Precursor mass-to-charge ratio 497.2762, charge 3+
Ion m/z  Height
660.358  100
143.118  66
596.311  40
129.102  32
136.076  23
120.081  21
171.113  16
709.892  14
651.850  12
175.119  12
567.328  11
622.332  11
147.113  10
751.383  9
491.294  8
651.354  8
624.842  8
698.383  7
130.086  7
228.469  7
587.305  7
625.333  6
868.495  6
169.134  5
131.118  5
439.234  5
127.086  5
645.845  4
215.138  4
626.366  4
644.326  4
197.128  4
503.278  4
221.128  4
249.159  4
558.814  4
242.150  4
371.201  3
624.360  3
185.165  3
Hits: {"AVADRLLEMTSRK": 0.99}
Monoisotopic mass: 1488.8082 Da | Precursor error: -1.0 ppm | Backbone bonds with an ion: 9 of 12 | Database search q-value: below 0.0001 | Observed mass: 1488.807 Da
Matched peaks:
- 147.113: y1
- 491.294: y4
- 622.332: y5
- 751.383: y6
- 567.328: y9++
- 624.842: y10++
- 660.358: y11++
- 709.892: y12++
- 171.113: b2
- 242.150: b3
- 626.366: b6
- 868.495: b8
- 129.102: y1-H2O
- 130.086: y1-NH3
- 558.814: y9-NH3++
- 651.354: y11-H2O++
- 651.850: y11-NH3++
- 143.118: a2

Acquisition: The analysed material came from Homo sapiens. Sample details: strain: HEK-293T; material: nuclear extract; extract: mNeonGreen-Trap immunoprecipitation. Protein cleavage by trypsin. Fragmentation: HCD; instrument: Orbitrap Exploris 480.